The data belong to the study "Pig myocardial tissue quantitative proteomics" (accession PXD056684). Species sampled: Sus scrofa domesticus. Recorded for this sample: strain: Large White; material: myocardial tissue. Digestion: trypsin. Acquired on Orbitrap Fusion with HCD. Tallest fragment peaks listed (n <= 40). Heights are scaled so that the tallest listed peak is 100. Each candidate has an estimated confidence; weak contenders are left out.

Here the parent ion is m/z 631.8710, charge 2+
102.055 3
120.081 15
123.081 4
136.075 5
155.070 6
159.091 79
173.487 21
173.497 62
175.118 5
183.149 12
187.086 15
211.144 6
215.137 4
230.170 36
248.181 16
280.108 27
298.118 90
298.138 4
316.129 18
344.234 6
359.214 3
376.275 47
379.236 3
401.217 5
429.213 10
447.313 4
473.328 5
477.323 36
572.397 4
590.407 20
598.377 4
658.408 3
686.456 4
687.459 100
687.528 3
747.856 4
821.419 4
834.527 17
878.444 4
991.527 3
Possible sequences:
  (ac)-SWLFPLTK(tmt) [0.99]
Modifications: acetylation on the N-terminus and a TMT 6/10/11-plex tag on K8 | Molecular formula: C60[13C]4H96N11[15N]O14 | Bond coverage: 6 of 7 | Residues whose order the peaks leave open: S1-W2
Peak labels:
102.055 3 a1
120.081 15 immonium F
123.081 4 n/a
136.075 5 n/a
155.070 6 n/a
159.091 79 immonium W
173.487 21 n/a
173.497 62 n/a
175.118 5 n/a
183.149 12 internal-PL-CO
187.086 15 n/a
211.144 6 internal-PL
215.137 4 internal-LT
230.170 36 cleaved tag
248.181 16 n/a
280.108 27 n/a
298.118 90 b2-H2O
298.138 4 n/a
316.129 18 b2
344.234 6 y4++
359.214 3 n/a
376.275 47 y1
379.236 3 n/a
401.217 5 a3
429.213 10 b3
447.313 4 n/a
473.328 5 n/a
477.323 36 y2
572.397 4 y3-H2O
590.407 20 y3
598.377 4 n/a
658.408 3 n/a
686.456 4 n/a
687.459 100 y4
687.528 3 n/a
747.856 4 n/a
821.419 4 n/a
834.527 17 y5
878.444 4 n/a
991.527 3 n/a